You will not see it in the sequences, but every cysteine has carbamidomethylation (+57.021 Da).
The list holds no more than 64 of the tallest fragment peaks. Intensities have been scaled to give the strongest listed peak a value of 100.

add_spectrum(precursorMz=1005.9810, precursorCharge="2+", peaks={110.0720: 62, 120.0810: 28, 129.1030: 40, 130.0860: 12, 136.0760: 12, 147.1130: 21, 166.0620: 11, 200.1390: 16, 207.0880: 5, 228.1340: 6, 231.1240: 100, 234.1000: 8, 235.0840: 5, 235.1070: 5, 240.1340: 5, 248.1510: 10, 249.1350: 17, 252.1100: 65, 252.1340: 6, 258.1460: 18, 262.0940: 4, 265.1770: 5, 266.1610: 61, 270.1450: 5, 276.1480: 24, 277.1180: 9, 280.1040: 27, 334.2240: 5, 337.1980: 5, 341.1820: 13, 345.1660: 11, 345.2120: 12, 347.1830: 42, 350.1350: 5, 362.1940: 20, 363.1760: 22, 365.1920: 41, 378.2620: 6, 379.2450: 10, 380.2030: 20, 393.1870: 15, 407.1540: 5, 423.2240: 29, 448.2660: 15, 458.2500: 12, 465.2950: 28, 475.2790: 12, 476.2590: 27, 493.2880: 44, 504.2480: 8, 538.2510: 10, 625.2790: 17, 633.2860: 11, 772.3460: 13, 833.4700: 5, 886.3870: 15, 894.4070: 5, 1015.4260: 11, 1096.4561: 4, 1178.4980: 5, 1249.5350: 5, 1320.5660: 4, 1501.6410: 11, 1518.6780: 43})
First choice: KHNIPTAAYENFSDFEK, 99%
PTMs: none; Theoretical neutral mass: 2009.9483 Da; Precursor error: -0.4 ppm; Matched intensity: 71%; From protein: Phosphoribosylformylglycinamidine cyclo-ligase (NCU00177, Q7RXB0); Species: Neurospora crassa; Residues the ladder does not order: K1-H2, P5-T6, F15-E16
Assigned peaks:
147.1130: y1
423.2240: y3
538.2510: y4
625.2790: y5
772.3460: y6
886.3870: y7
1015.4260: y8
1178.4980: y9
1249.5350: y10
1320.5660: y11
1518.6780: y13
266.1610: b2
380.2030: b3
493.2880: b4
833.4700: b8
129.1030: y1-H2O
130.0860: y1-NH3
258.1460: y2-H2O
1501.6410: y13-NH3
248.1510: b2-H2O
249.1350: b2-NH3
362.1940: b3-H2O
363.1760: b3-NH3
475.2790: b4-H2O
476.2590: b4-NH3
465.2950: a4
200.1390: internal-NI-CO
228.1340: internal-NI
235.1070: internal-AY
252.1100: internal-HN
252.1340: internal-PTA-H2O
270.1450: internal-PTA
277.1180: internal-FE
341.1820: internal-PTAA
350.1350: internal-FSD
365.1920: internal-HNI
407.1540: internal-YEN
504.2480: internal-PTAAY
633.2860: internal-PTAAYE
110.0720: imm H
120.0810: imm F
136.0760: imm Y

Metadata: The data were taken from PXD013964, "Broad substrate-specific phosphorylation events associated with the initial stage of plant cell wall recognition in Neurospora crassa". The sample derives from Neurospora crassa. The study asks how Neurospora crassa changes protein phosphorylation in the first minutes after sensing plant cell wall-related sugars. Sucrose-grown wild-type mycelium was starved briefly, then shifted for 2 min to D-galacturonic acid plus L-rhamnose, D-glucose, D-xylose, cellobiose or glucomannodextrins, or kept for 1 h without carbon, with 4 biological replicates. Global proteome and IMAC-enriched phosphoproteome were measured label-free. Conditions of this sample: strain: FGSC 2489; genotype: wild type; medium: Vogel's salts, pre-grown on 2% sucrose; treatment: D-galacturonic acid + L-rhamnose; dose: 1 mM each; time: 2 minute. The digest was prepared with trypsin. The mass spectrometer was Q Exactive.